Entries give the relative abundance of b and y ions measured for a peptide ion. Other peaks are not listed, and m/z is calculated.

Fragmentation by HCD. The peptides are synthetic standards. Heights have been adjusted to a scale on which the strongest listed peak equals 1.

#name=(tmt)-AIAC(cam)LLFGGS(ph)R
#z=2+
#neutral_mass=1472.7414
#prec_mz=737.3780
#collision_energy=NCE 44
#m/z	norm. int.	ion
175.119	0.27	y1
301.207	0.93	b1
414.291	0.54	b2
485.328	0.43	b3
645.359	1.00	b4
758.443	0.68	b5
871.527	0.26	b6
1018.596	0.05	b7

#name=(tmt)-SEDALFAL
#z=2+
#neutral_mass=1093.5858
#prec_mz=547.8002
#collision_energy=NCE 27
#m/z	norm. int.	ion
132.102	0.09	y1
203.139	0.26	y2
350.207	0.03	y3
446.245	0.01	b2
561.272	0.04	b3
632.309	0.24	b4
745.393	1.00	b5
892.461	0.37	b6
963.498	0.10	b7

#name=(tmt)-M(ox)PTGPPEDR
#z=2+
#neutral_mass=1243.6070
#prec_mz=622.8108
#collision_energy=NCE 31
#m/z	norm. int.	ion
175.119	0.70	y1
290.146	0.58	y2
377.206	0.55	b1
434.712	0.03	y8 2+
516.241	0.02	y4
575.306	0.07	b3
613.294	0.09	y5
632.328	0.19	b4
670.315	0.17	y6
729.380	0.02	b5
771.363	0.03	y7
868.416	1.00	y8
955.476	0.18	b7
1070.503	0.21	b8

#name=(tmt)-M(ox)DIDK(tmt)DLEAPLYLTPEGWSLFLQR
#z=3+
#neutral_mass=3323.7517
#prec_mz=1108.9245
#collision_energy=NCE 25
#m/z	norm. int.	ion
175.119	0.06	y1
303.178	0.03	y2
377.206	0.01	b1
416.262	0.04	y3
492.233	0.07	b2
539.304	0.02	b5 2+
563.330	0.03	y4
596.818	0.36	b6 2+
616.825	0.11	y10 2+
653.360	0.07	b7 2+
667.349	0.05	y11 2+
676.414	0.02	y5
717.881	0.30	b8 2+
720.344	0.11	b4
753.400	0.63	b9 2+
763.446	0.06	y6
801.926	0.06	b10 2+
805.422	0.02	y13 2+
858.468	0.26	b11 2+
910.491	0.16	y15 2+
940.000	0.44	b12 2+
946.009	0.05	y16 2+
949.525	0.03	y7
996.542	0.64	b13 2+
1006.547	0.11	y8
1047.066	1.00	b14 2+
1077.601	0.02	b5
1095.592	0.02	b15 2+
1135.589	0.02	y9
1160.113	0.11	b16 2+
1188.624	0.02	b17 2+
1192.628	0.01	b6
1232.642	0.85	y10
1281.664	0.03	b18 2+
1303.215	0.13	y20 2+
1325.180	0.01	b19 2+
1333.690	0.32	y11
1360.729	0.02	y21 2+
1381.722	0.02	b20 2+
1417.271	0.05	y22 2+
1434.755	0.04	b8
1446.774	0.14	y12
1505.792	0.11	b9
1609.837	0.07	y13
1819.974	0.09	y15
1891.011	0.02	y16

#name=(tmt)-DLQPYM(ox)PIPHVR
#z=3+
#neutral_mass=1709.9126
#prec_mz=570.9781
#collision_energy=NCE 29
#m/z	norm. int.	ion
175.119	0.14	y1
254.653	0.06	y4 2+
274.187	0.02	y2
345.197	0.11	b1
359.722	0.03	y6 2+
411.246	0.02	y3
433.239	0.04	y7 2+
458.281	0.14	b2
508.299	0.49	y4
563.297	0.04	y9 2+
586.340	1.00	b3
621.383	0.02	y5
683.393	0.03	b4
718.436	0.77	y6
768.908	0.03	b11 2+
846.456	0.13	b5
865.471	0.10	y7
993.491	0.08	b6
1028.535	0.01	y8

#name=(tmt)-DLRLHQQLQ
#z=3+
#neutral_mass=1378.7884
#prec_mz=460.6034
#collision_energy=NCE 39
#m/z	norm. int.	ion
147.076	0.64	y1
260.160	0.09	y2
307.695	0.19	b3 2+
345.197	0.91	b1
364.237	0.06	b4 2+
432.766	1.00	b5 2+
458.281	0.13	b2
496.796	0.90	b6 2+
560.825	0.52	b7 2+
614.382	0.02	b3
617.367	0.02	b8 2+
727.466	0.02	b4
864.525	0.03	b5
992.584	0.02	b6

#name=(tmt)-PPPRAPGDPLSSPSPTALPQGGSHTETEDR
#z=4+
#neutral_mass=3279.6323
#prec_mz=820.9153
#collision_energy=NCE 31
#m/z	norm. int.	ion
175.119	0.08	y1
290.146	0.06	y2
444.196	0.03	y7 2+
509.288	1.00	b8 2+
544.734	0.05	y10 2+
608.763	0.02	y11 2+
614.356	0.05	b10 2+
649.279	0.03	y5
657.289	0.82	y12 2+
701.388	0.30	b12 2+
713.831	0.08	y13 2+
749.350	0.02	y14 2+
750.326	0.07	y6
793.430	0.65	b14 2+
844.445	0.02	b24 3+
848.400	0.09	y16 2+
887.385	0.05	y7
892.481	0.17	b16 2+
927.999	0.63	b17 2+
940.443	0.04	y18 2+
984.541	0.60	b18 2+
997.839	0.02	b28 3+
1017.568	0.13	b8
1031.439	0.06	y9
1036.181	0.05	b29 3+
1088.460	0.17	y10
1097.097	0.03	b20 2+
1132.543	0.36	y22 2+
1216.519	0.06	y11
1313.572	0.82	y12
1401.769	0.03	b12
1426.656	0.04	y13

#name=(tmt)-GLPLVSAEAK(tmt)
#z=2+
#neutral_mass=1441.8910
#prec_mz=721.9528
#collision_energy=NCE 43
#m/z	norm. int.	ion
287.192	1.00	b1
376.276	0.32	y1
400.276	0.83	b2
447.313	0.37	y2
497.328	0.12	b3
576.355	0.15	y3
610.413	0.34	b4
647.393	0.15	y4
709.481	0.14	b5
734.425	0.37	y5
796.513	0.10	b6
833.493	0.16	y6
867.550	0.04	b7
946.577	0.04	y7
996.593	0.06	b8
1043.630	0.29	y8
1067.630	0.02	b9
1156.714	0.02	y9

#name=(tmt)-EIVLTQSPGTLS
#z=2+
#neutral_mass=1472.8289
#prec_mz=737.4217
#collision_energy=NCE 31
#m/z	norm. int.	ion
219.134	0.07	y2
320.182	0.02	y3
359.213	0.07	b1
472.297	0.15	b2
474.256	0.71	y5
561.288	0.11	y6
571.365	0.38	b3
684.449	0.50	b4
785.497	0.32	b5
913.556	0.44	b6
1000.588	1.00	b7
1154.662	0.05	b9
1255.710	0.04	b10

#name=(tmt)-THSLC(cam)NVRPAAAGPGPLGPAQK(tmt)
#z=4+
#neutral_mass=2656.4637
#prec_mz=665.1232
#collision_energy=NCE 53
#m/z	norm. int.	ion
234.642	0.10	b2 2+
278.158	0.13	b3 2+
331.218	0.40	b1
334.700	0.08	b4 2+
376.276	1.00	y1
414.715	0.09	b5 2+
468.277	0.24	b2
471.737	0.14	b6 2+
504.334	0.61	y2
521.271	0.11	b7 2+
555.309	0.28	b3
575.371	0.60	y3
599.322	0.11	b8 2+
668.393	0.11	b4
672.424	0.31	y4
683.367	0.07	b10 2+
718.885	0.13	b11 2+
729.446	0.25	y5
754.404	0.11	b12 2+
782.914	0.26	b13 2+
828.424	0.06	b5
859.952	0.07	b15 2+
942.466	0.13	b6
1041.535	0.10	b7

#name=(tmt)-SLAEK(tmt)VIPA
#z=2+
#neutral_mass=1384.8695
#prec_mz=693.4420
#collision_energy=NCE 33
#m/z	norm. int.	ion
187.108	0.09	y2
300.192	0.01	y3
317.202	0.02	b1
430.286	0.02	b2
494.316	0.07	b5 2+
501.323	0.01	b3
543.850	0.41	b6 2+
600.392	1.00	b7 2+
630.366	0.02	b4
1086.692	0.01	b6
1199.776	0.01	b7